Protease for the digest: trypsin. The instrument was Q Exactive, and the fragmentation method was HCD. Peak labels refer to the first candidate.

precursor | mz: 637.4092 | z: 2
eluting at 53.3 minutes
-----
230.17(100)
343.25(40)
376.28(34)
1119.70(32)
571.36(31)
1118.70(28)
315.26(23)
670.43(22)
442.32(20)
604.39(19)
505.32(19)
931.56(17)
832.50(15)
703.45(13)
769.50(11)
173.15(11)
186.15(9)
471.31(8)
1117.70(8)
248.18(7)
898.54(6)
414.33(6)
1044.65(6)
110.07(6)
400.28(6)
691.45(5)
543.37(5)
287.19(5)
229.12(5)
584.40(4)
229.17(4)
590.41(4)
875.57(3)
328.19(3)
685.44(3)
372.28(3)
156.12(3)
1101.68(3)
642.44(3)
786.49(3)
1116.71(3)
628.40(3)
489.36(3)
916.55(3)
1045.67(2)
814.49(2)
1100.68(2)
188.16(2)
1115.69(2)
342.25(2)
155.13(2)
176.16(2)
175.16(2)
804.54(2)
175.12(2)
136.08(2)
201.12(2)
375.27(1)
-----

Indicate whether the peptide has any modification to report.
Yes, it carries a TMT 6/10/11-plex tag on the N-terminus and a TMT 6/10/11-plex tag on K7.

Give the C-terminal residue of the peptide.
Lysine, symbol K.

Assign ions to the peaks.
201.12 (int VE-CO); 229.12 (int VE); 230.17 (intact tag); 315.26 (a1); 328.19 (int VEV); 343.25 (b1); 376.28 (y1); 414.33 (a2); 442.32 (b2); 505.32 (y2); 543.37 (a3); 571.36 (b3); 604.39 (y3); 628.40 (p-H2O^2); 642.44 (a4); 670.43 (b4); 685.44 (y4-H2O); 703.45 (y4); 769.50 (b5); 814.49 (y5-H2O); 832.50 (y5); 898.54 (b6); 931.56 (y6)

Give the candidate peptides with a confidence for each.
[TMT6plex]-LVEVVEK[TMT6plex]
Confidence: almost certain
Likely co-fragmented peptide: [TMT6plex]-GIAITTIK[TMT6plex], 2+, precursor 637.93. Ions: 400.28 (b2); 471.31 (b3); 489.36 (y2); 584.40 (b4); 691.45 (y4); 786.49 (b6); 804.54 (y5); 875.57 (y6)